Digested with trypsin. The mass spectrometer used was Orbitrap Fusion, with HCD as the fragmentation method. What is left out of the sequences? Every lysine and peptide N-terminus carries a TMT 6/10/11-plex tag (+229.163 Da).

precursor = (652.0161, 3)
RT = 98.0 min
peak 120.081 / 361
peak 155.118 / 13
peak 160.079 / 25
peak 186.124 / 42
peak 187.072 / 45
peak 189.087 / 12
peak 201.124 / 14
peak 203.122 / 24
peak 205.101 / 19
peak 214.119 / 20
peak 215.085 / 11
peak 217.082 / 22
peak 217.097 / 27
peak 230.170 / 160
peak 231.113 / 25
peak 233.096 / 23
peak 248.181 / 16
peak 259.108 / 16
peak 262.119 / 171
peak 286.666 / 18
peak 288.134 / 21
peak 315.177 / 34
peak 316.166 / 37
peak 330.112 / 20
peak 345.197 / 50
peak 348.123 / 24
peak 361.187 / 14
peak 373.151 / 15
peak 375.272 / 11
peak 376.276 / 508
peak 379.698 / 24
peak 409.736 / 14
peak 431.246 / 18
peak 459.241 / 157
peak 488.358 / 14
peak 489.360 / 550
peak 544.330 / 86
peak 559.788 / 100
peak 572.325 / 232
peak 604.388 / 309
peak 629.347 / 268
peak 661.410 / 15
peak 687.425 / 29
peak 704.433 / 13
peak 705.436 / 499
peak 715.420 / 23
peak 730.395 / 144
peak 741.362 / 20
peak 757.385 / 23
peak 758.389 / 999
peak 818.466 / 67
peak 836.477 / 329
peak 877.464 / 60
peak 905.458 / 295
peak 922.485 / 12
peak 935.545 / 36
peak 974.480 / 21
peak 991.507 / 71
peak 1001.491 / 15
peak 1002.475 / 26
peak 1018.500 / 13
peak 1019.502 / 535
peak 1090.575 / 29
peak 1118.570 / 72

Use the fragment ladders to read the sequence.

Precursor: m/z 652.0161; charge: 3+; neutral mass: 1953.026 Da.

Starting from water plus a proton (19.018), the y series reads from the C-terminus:
y1 376.276: +357.258 = K(+229.16)
y2 489.360: +113.084 = L/I
y3 604.388: +115.028 = D
y4 705.436: +101.048 = T
y5 836.477: +131.041 = M
y6 935.545: +99.068 = V
From the final y ion to the whole peptide (MH+): 1018.49 = an unresolved gap

b series, N-terminal residue first, counted from a proton (1.007):
b1 345.197: +344.190 = D with the terminal +229.16
b2 459.241: +114.044 = N
b3 572.325: +113.084 = L/I
b4 629.347: +57.022 = G
b5 758.389: +129.042 = E
b6 905.458: +147.069 = F
b7 1019.502: +114.044 = N
b8 1118.570: +99.068 = V

The matched peptide is DNLGEFNVMTDIK, calculated mass 1953.028 Da. The ladders do not distinguish L from I.

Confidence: 0.99
Peak identities: 120.081 (immonium F), 186.124 (internal NV-CO), 187.072 (internal GE), 189.087 (internal TD-CO), 205.101 (internal MT-CO), 214.119 (internal NV), 215.085 (internal MT-H2O), 217.082 (internal TD), 230.170 (whole tag), 233.096 (internal MT), 262.119 (internal FN), 330.112 (internal MTD-H2O), 345.197 (b1), 348.123 (internal MTD), 361.187 (internal FNV), 376.276 (y1), 409.736 (y5-H2O(2+)), 431.246 (a2), 459.241 (b2), 489.360 (y2), 544.330 (a3), 572.325 (b3), 604.388 (y3), 629.347 (b4), 687.425 (y4-H2O), 705.436 (y4), 730.395 (a5), 741.362 (b5-NH3), 758.389 (b5), 818.466 (y5-H2O), 836.477 (y5), 877.464 (a6), 905.458 (b6), 935.545 (y6), 991.507 (a7), 1001.491 (b7-H2O), 1002.475 (b7-NH3), 1019.502 (b7), 1090.575 (a8), 1118.570 (b8)